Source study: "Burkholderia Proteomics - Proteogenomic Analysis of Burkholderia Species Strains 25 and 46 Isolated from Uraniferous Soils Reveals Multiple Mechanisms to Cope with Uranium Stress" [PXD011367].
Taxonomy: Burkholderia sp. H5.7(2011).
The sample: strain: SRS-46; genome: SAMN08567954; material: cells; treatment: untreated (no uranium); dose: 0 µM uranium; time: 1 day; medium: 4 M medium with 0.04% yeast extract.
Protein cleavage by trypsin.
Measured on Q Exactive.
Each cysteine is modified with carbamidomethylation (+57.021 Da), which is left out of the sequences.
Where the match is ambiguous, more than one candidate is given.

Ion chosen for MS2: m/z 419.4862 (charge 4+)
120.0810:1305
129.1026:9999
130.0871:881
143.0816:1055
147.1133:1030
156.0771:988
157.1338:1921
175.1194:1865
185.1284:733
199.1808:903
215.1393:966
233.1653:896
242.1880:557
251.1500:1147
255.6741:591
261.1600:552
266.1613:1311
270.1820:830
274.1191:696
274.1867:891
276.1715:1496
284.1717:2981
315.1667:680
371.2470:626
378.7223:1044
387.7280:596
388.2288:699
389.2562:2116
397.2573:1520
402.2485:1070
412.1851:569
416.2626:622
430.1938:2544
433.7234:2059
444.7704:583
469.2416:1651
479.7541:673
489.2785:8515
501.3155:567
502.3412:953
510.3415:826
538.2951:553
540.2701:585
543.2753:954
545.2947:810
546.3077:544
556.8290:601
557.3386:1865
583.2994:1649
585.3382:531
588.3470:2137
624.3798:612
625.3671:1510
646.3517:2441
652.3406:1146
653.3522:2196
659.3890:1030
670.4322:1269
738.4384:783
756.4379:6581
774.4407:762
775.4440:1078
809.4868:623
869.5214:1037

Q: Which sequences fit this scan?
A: AADKLTHEAIDLLHK (confidence 99%)

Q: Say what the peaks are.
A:
129.10	y1-H2O
284.17	y2
433.72	b8^2
469.24	b9^2
583.30	b11^2
397.26	y3
625.37	y5
266.16	y2-H2O
143.08	b2
147.11	y1
130.09	y1-NH3
510.34	y4
809.49	y7
255.67	y4^2
538.30	y9^2
Likely interfering peptide: KGEDIELLKTELQR [z=4] - y1 175.12, b3 315.17, y3 416.26, b4 430.19, b5 543.28, y5 646.35